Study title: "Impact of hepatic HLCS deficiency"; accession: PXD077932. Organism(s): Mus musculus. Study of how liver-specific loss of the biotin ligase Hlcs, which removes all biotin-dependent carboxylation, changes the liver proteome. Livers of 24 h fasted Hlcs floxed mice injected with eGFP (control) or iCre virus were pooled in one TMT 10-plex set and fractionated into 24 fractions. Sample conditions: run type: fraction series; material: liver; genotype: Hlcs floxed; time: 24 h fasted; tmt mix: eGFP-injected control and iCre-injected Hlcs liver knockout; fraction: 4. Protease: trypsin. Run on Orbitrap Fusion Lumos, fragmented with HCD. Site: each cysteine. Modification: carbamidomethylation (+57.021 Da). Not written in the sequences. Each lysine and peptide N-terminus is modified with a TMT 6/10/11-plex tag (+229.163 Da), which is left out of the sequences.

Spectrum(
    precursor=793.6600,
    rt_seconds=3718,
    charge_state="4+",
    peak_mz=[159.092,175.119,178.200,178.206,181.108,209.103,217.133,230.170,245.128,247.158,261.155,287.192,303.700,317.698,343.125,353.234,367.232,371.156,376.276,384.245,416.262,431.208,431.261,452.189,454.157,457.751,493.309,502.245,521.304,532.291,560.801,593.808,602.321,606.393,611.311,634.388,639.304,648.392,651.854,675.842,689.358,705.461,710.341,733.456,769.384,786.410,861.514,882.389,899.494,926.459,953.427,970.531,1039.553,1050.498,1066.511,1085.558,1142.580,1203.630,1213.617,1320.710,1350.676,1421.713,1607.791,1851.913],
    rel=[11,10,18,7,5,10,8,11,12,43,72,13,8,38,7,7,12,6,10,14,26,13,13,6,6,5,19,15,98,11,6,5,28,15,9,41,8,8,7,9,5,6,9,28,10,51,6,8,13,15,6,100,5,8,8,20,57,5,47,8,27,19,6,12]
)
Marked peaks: 175.119 is y1 +R; 416.262 is y3 +QI; 602.321 is y5 +AD; 689.358 is y6 +S; 786.410 is y7 +P; 899.494 is y8 +I; 970.531 is y9 +A; 1085.558 is y10 +N[Deamidated]; 1142.580 is y11 +G; 1213.617 is y12 +A; 1350.676 is y13 +H; 675.842 is y13++; 1421.713 is y14 +A; 1607.791 is y15 +W; 1851.913 is y17 +PF; 926.459 is y17++; 287.192 is b1 +G; 384.245 is b2 +P; 521.304 is b3 +H; 261.155 is b3++; 634.388 is b4 +L; 317.698 is b4++; 733.456 is b5 +V; 367.232 is b5++; 861.514 is b6 +Q; 431.261 is b6++; 532.291 is b8++ +SD; 560.801 is b9++ +G; 1320.710 is b11 +TV; 769.384 is y7-NH3; 1203.630 is b10-H2O; 651.854 is b11-H2O++; 493.309 is a3; 606.393 is a4; 705.461 is a5; 181.108 is internal AH-CO; 209.103 is internal AH; 217.133 is internal PF-CO; 245.128 is internal PF; 371.156 is internal PSAD; 431.208 is internal PFW; 502.245 is internal PFWA; 639.304 is internal PFWAH; 710.341 is internal PFWAHA; 159.092 is immonium W; 230.170 is intact tag
Candidates: {"GPHLVQSDGTVPFWAHAGN[Deamidated]AIPSADQIR": 0.99}
Modifications: deamidation on N19; Intensity explained: 85%; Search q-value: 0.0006; From protein: Protein ERGIC-53 (Lman1, Q9D0F3)